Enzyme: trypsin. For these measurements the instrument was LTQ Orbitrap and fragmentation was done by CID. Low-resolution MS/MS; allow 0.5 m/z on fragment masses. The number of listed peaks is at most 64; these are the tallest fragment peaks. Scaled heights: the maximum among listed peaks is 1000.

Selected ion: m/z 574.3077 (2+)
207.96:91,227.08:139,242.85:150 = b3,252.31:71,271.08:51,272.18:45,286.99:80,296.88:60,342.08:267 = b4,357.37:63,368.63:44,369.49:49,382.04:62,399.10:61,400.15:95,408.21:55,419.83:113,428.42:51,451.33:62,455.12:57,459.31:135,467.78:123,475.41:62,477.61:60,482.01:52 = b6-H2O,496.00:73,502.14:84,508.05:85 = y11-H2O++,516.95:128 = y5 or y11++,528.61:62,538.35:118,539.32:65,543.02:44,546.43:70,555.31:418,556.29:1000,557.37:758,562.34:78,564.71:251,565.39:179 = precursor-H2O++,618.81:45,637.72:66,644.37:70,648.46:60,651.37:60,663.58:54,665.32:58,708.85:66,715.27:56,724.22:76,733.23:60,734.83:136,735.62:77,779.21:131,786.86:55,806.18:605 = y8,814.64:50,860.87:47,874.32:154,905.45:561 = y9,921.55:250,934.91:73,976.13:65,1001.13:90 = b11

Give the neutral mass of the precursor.
1146.601 Da. Working: subtract the proton mass 1.00728 from the m/z, then multiply by 2.

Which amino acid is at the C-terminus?
That is lysine (K).

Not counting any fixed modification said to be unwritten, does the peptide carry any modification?
Negative.

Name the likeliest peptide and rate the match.
#1 NGAVASMLSVAK | highly likely, 90%

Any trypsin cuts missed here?
The peptide contains none.

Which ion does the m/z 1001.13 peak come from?
You are looking at b11 at m/z 1001.13, which corresponds to the first 11 residues (NGAVASMLSVA), charge 1+.

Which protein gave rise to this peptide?
Formate acetyltransferase (Amuc_1543, B2ULH7), residues 644 to 655.